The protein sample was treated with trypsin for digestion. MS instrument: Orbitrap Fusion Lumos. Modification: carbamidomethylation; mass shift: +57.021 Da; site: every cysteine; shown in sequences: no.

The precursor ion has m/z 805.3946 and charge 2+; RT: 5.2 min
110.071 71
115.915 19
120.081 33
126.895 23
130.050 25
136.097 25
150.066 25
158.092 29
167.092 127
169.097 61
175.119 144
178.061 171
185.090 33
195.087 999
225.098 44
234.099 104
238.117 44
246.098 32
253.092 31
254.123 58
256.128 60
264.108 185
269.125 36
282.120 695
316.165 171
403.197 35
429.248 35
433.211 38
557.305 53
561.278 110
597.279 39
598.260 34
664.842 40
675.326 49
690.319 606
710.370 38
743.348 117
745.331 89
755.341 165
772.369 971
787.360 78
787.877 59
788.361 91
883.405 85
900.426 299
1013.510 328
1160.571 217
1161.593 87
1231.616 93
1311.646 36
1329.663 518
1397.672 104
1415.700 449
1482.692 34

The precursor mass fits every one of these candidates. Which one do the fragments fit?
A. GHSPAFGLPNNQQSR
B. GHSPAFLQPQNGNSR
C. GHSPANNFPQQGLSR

B, i.e. GHSPAFLQPQNGNSR. A count of matched b and y ions gives 9 for A, 12 for B and 7 for C.

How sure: 0.99
Explained peaks: [(195.087, "b2"), (772.369, "y7"), (282.120, "b3"), (1415.700, "y13"), (1013.510, "y9"), (900.426, "y8"), (1160.571, "y10"), (264.108, "b3-H2O"), (316.165, "int. PAF"), (755.341, "y7-NH3"), (175.119, "y1"), (167.092, "a2"), (1231.616, "y11"), (883.405, "y8-NH3"), (110.071, "Imm-H"), (169.097, "int. PA"), (256.128, "int. SPA"), (254.123, "a3"), (557.305, "int. PAFLQ"), (225.098, "int. HS"), (238.117, "int. SPA-H2O"), (664.842, "y12^2"), (597.279, "b6"), (433.211, "y4"), (1311.646, "y12-NH3"), (429.248, "int. PAFL"), (403.197, "int. SPAF"), (598.260, "int. PQNGNS"), (120.081, "Imm-F"), (185.090, "int. SP"), (158.092, "y1-NH3")]